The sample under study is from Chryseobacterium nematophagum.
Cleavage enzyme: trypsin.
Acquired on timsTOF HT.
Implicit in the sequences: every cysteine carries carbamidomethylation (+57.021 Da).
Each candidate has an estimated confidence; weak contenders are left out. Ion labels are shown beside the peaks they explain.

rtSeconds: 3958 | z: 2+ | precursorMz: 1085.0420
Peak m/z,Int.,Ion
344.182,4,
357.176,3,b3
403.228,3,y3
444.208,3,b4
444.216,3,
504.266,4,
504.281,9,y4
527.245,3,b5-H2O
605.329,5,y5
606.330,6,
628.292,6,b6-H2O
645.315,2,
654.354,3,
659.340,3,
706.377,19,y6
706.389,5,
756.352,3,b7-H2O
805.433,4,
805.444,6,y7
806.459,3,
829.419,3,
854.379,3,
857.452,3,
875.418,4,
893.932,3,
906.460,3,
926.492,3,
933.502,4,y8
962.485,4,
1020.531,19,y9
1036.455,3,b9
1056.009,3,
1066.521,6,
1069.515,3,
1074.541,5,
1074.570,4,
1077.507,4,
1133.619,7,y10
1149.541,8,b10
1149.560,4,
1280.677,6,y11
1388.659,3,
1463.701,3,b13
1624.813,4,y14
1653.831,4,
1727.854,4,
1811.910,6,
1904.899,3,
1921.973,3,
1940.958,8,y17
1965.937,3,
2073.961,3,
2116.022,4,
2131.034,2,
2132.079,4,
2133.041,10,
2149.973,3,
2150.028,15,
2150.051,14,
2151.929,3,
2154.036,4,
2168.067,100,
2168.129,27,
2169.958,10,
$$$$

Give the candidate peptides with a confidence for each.
DLQSTTQDFLSQVTTTLDR, probability 0.99

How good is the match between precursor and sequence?
The m/z calculates to 1085.0371, so the error is +4.5 ppm.

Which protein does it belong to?
T9SS C-terminal target domain-containing protein (D1631_14275, A0A3M7THN3), residues 27 to 45 (not unique: other genes encoding it, 2).